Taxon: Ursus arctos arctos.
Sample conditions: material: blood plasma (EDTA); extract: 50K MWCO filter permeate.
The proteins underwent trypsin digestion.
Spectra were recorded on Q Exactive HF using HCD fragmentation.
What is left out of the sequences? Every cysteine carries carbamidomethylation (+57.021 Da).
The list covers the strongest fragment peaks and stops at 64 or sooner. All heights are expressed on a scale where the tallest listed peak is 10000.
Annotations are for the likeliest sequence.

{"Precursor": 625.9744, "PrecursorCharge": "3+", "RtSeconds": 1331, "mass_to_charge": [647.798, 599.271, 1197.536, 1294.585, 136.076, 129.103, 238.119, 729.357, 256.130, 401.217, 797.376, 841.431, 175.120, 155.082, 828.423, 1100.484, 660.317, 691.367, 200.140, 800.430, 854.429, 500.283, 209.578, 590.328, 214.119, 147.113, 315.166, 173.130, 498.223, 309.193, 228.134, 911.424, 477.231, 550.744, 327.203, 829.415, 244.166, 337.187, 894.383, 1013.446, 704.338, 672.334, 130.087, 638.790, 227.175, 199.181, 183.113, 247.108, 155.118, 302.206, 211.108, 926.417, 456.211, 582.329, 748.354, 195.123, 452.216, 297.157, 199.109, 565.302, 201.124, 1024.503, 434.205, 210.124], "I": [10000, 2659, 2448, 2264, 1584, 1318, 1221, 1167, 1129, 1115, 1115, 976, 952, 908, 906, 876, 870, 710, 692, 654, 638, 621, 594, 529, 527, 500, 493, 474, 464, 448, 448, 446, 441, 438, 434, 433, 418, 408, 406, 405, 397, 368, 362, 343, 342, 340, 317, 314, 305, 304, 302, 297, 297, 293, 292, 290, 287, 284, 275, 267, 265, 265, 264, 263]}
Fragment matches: b2 at 155.082, internal TV-CO at 173.130, y1 at 175.120, internal TV-H2O at 183.113, internal PT at 199.109, internal TV at 201.124, internal VN at 214.119, a3 at 228.134, b3-H2O at 238.119, b3 at 256.130, internal TVN-H2O at 297.157, internal TVN at 315.166, internal VNL at 327.203, b4-H2O at 337.187, y3 at 401.217, b5-NH3 at 452.216, y8-H2O(2+) at 498.223, y4 at 500.283, y9(2+) at 550.744, b6-NH3 at 565.302, b6 at 582.329, y10(2+) at 599.271, y11-H2O(2+) at 638.790, y11(2+) at 647.798, y5 at 660.317, y12(2+) at 704.338, y6 at 797.376, y7 at 926.417, y8 at 1013.446, y9 at 1100.484, y10 at 1197.536, y11 at 1294.585
Potential peptides: {"GPTVNLPPSSEHCVPER": "99%"}
Formula: C79H126N24O27S | Monoisotopic mass: 1874.8945 Da | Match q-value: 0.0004 | Precursor neutral mass: 1874.901 Da